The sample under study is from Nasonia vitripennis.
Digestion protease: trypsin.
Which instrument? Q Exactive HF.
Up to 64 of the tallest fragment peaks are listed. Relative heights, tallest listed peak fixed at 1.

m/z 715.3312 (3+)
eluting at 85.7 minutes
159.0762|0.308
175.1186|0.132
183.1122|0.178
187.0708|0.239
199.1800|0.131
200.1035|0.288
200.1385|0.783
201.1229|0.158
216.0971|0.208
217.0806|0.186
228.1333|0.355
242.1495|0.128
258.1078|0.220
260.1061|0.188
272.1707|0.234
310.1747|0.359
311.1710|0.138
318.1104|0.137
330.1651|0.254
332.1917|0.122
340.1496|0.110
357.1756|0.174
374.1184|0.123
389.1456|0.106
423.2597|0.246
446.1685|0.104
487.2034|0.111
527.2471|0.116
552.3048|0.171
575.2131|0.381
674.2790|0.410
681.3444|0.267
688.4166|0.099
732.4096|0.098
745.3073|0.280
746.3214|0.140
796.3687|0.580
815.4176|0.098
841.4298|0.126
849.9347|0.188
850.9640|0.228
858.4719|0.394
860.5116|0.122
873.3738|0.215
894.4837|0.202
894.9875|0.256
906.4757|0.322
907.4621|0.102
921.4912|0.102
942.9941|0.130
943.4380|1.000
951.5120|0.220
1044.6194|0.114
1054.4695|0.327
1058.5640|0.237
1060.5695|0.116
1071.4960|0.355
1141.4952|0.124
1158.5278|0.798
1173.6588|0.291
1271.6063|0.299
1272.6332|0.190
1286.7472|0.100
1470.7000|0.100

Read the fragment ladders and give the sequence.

The 3+ precursor ion, m/z 715.3312, has neutral mass 2142.972 Da.

y ladder (C-terminus first), start = water + proton (19.018):
y2 310.1747: +291.1569 = a gap consistent with K + Y
y3 423.2597: +113.0850 = L/I
y4 552.3048: +129.0451 = E
y5 681.3444: +129.0396 = E
y6 796.3687: +115.0243 = D
y7 943.4380: +147.0693 = F
y8 1071.4960: +128.0580 = Q
y9 1158.5278: +87.0318 = S
y10 1271.6063: +113.0785 = L/I
y12 1470.7000: +199.0937 = a gap consistent with A + Q
Subtracting the last y ion from MH+: 673.28 = a gap (residues unknown)

The b-ion series, read from the N-terminus, with a start of 1.007 (one proton):
b ion 187.0708: +186.0635 = a gap consistent with W, or A + D, or E + G
b ion 318.1104: +131.0396 = M
b ion 446.1685: +128.0581 = Q
b ion 575.2131: +129.0446 = E
b ion 674.2790: +99.0659 = V
b ion 873.3738: +199.0948 = a gap consistent with A + Q

Sequence with mass gaps: {186.0635}MQEV{199.0948}LSQFDEEL{291.1569}. Any L could be I.

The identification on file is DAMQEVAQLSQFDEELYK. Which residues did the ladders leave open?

DA accounts for the 186.0635 gap (calc. 186.064).
AQ accounts for the 199.0948 gap (calc. 199.096).
YK accounts for the 291.1569 gap (calc. 291.158).
Calculated mass 2142.978 Da; observed 2142.972 Da.

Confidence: 99%
Fragment annotation: 159.0762 -> a2; 183.1122 -> internal LS-H2O; 187.0708 -> b2; 200.1035 -> internal AQ; 201.1229 -> internal LS; 216.0971 -> internal SQ; 258.1078 -> internal QE; 260.1061 -> internal MQ; 310.1747 -> y2; 318.1104 -> b3; 357.1756 -> internal QEV; 374.1184 -> internal DEE; 389.1456 -> internal MQE; 423.2597 -> y3; 446.1685 -> b4; 487.2034 -> internal DEEL; 527.2471 -> y8-H2O 2+; 552.3048 -> y4; 575.2131 -> b5; 674.2790 -> b6; 681.3444 -> y5; 796.3687 -> y6; 873.3738 -> b8; 943.4380 -> y7; 1054.4695 -> y8-NH3; 1071.4960 -> y8; 1141.4952 -> y9-NH3; 1158.5278 -> y9; 1271.6063 -> y10; 1470.7000 -> y12
Further peaks fit a co-eluting peptide: AGLNSGDELIEAIKITLEEK/3 at m/z 715.06, with 242.1495 -> b3; 732.4096 -> y6; 860.5116 -> y7; 1044.6194 -> y9; 1286.7472 -> y11